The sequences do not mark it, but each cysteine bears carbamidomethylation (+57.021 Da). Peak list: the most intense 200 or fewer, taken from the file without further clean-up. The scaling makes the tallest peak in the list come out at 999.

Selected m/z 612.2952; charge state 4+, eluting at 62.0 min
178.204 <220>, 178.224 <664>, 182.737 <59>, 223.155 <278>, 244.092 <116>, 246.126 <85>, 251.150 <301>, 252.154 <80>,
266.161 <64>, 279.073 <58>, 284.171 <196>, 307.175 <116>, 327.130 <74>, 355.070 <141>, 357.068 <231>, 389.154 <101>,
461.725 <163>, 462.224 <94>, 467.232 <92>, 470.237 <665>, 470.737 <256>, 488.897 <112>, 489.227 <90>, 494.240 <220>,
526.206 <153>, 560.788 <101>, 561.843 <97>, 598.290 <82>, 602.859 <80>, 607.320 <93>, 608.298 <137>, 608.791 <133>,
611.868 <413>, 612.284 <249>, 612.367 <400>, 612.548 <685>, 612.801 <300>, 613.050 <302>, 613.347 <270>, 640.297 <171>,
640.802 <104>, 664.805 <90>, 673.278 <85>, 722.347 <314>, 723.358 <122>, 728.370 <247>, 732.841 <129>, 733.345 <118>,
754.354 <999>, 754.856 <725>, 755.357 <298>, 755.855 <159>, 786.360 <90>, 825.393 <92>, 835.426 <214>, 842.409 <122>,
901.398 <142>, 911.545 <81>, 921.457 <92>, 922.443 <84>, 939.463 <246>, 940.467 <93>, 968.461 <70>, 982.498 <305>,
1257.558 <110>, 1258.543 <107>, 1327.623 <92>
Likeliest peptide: HLNEIDLFHCIDPNDSK[+114.0429]HK
Probability: 99%
Formula: C105H160N32O34S; Precursor mass error: +0.9 ppm; Bonds covered: 13 of 18; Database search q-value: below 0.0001; Protein match: Prostaglandin E synthase 3 (PTGES3, Q15185); Location: 49-67; Measured neutral mass: 2445.152 Da; Order taken from the database: H1-L2, N3-E4, I11-D12, S16-K17, H18-K19
Labelled peaks: 223.155: a2; 244.092: internal NE; 251.150: b2; 252.154: b2 M+1; 266.161: y2-H2O; 284.171: y2; 307.175: y4²⁺; 327.130: internal DPN; 461.725: y7-NH3²⁺; 462.224: y7-NH3²⁺ M+1; 470.237: y7²⁺; 470.737: y7²⁺ M+1; 488.897: y11³⁺; 489.227: y11³⁺ M+1; 494.240: b4; 526.206: internal HCID; 607.320: b5; 640.297: b10²⁺; 640.802: b10²⁺ M+1; 722.347: b6; 728.370: y5; 732.841: y11²⁺; 733.345: y11²⁺ M+1; 754.354: b12²⁺; 754.856: b12²⁺ M+1; 755.357: b12²⁺ M+2; 755.855: b12²⁺ M+3; 825.393: y6-NH3; 835.426: b7; 842.409: y6; 921.457: y7-H2O; 922.443: y7-NH3; 939.463: y7; 940.467: y7 M+1; 968.461: y15-NH3²⁺; 982.498: b8; 1327.623: y10

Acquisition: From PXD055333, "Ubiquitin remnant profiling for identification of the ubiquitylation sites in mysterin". Source organism: Homo sapiens. Sample details: strain: HEK293T; material: cells; genotype: mysterin RING finger and RZ finger mutant (H4014N/H4509A) overexpression; extract: K-ε-GG ubiquitin remnant peptide enrichment. Digest: trypsin. Measured on Orbitrap Fusion Lumos (HCD).